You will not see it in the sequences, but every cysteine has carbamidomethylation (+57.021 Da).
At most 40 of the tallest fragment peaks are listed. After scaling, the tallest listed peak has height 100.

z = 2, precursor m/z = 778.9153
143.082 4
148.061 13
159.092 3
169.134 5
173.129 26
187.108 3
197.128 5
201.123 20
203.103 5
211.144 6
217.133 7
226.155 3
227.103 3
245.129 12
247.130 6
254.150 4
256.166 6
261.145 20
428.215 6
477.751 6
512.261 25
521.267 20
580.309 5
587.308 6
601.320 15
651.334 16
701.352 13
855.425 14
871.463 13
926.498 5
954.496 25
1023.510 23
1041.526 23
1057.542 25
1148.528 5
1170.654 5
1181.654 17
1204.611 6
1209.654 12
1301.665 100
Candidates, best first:
- AAIPFWRNPGVSLE | 99%
PTMs: none
Chemical formula: C73H109N19O19
Calculated monoisotopic mass: 1555.8147 Da
Order not fixed by the main ion series: R7-N8, P9-V11
Peak assignments: b2 (143.082), y1 (148.061), W immonium (159.092), SL-CO internal (173.129), VS internal (187.108), SL internal (201.123), IP internal (211.144), PF-CO internal (217.133), PF internal (245.129), PGV internal (254.150), b3 (256.166), y2 (261.145), PFWR internal (587.308), y6 (601.320), y11++ (651.334), PFWRN internal (701.352), y8 (871.463), y9 (1057.542), a11 (1181.654), y10 (1204.611), b11 (1209.654), y11 (1301.665)

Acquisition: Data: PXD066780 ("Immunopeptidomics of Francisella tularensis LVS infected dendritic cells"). Enzyme field: none; sample not digested. The mass spectrometer used for acquisition was Q Exactive.